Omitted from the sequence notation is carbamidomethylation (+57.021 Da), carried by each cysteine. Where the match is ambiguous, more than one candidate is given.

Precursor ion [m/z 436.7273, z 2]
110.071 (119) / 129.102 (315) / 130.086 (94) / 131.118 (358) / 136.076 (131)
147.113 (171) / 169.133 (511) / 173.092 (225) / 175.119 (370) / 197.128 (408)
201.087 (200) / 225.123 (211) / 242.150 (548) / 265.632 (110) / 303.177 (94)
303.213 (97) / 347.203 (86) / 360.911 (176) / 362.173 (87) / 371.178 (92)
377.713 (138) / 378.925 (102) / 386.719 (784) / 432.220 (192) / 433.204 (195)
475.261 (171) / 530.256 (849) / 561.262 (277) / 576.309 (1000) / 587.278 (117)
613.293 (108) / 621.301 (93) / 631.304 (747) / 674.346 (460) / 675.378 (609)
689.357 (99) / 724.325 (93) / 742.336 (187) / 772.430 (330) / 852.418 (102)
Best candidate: LQTPGGGS(+27.99)K (prob. 0.85); other (prob. 0.15)
Modified residues: formylation on S8
Chemical formula: C36H61N11O14
Calculated monoisotopic mass: 871.4399 Da
Explained intensity: 33%
Protein's organism: Homo sapiens
Neutral mass: 871.440 Da
Residues the ladder does not order: L1-Q2, G5-S8
Identified fragments: 147.113 [y1 +K], 433.204 [y5], 530.256 [y6 +P], 265.632 [y6^2], 631.304 [y7 +T], 242.150 [b2 +LQ], 129.102 [y1-H2O], 130.086 [y1-NH3], 613.293 [y7-H2O], 742.336 [y8-NH3], 371.178 [y8-H2O^2], 225.123 [b2-NH3]

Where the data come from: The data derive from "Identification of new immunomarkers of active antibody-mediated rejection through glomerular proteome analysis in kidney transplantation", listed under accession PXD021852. The sample originates from Homo sapiens. The protease used was trypsin. The data come from Orbitrap Fusion Lumos.